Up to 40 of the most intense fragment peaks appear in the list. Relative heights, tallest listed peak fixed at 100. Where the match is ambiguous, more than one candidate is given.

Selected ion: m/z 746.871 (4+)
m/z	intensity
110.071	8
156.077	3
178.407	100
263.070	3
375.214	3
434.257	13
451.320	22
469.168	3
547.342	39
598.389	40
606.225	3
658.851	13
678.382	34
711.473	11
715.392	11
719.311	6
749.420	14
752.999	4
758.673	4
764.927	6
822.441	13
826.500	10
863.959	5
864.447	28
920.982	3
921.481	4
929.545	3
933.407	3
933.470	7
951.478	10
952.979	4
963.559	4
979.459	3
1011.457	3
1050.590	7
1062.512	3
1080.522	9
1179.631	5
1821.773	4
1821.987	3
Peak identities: imm H (110.071); M(ox)D internal (263.070); b1 (434.257); y1 (451.320); ESHD internal (469.168); b2 (547.342); y2 (598.389); y8²⁺ (658.851); b3 (678.382); y3 (711.473); y9²⁺ (715.392); b4 (749.420); b17³⁺ (758.673); y10²⁺ (764.927); y11²⁺ (822.441); y4 (826.500); b5 (864.447); y13-CH4SO²⁺ (920.982); y13-CH4SO²⁺ 13C (921.481); b6-H2O (933.470); b6 (951.478); y13²⁺ (952.979); y5 (963.559); b15²⁺ (1011.457); y6 (1050.590); b7-H2O (1062.512); b7 (1080.522); y7 (1179.631)
Possible sequences: {"(tmtpro)-ELMADSENM(ox)DVLHESHDIFK(tmtpro)": 0.99}
Mods: a TMTpro tag on the N-terminus, oxidation on M9 and a TMTpro tag on K20; Molecular formula: C116[13C]14H204N28[15N]4O43S2; Calculated mass: 2983.4553 Da; Cleavages seen: 18 of 19; Measured neutral mass: 2983.455 Da; Order taken from the database: N8-M9

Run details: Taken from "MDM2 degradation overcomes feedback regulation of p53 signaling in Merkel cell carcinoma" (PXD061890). The sample derives from Homo sapiens. Digested with trypsin. The instrument was Orbitrap Fusion Lumos, and the fragmentation method was HCD.